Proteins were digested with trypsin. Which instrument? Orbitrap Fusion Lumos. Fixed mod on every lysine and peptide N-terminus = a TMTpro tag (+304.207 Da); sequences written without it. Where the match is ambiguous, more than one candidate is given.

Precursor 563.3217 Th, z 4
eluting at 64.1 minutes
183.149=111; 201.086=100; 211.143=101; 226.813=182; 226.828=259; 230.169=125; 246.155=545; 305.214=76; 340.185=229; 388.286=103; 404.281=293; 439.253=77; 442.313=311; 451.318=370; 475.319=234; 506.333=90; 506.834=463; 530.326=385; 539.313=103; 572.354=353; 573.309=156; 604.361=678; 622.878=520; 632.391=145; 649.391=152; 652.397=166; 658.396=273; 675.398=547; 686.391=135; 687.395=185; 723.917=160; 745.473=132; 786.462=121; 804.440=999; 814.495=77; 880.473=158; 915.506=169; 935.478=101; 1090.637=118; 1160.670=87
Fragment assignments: {"int. AE": 201.086, "intact tag": 305.214, "b1": 404.281, "y2(2+)": 442.313, "y1": 451.318, "b2": 475.319, "y3(2+)": 506.834, "y4(2+)": 572.354, "b3": 604.361, "y5(2+)": 622.878, "y6-H2O(2+)": 649.391, "y6(2+)": 658.396, "b4": 675.398, "y7(2+)": 723.917, "b5": 804.440, "b6": 935.478}
Possible peptides:
1) VAEAEMATMEKK - firm
Mods: only the fixed ones; Chemical formula: C79[13C]21H171N17[15N]6O29S2; Bond coverage: 11 of 11; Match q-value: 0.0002; Residues whose order the peaks leave open: none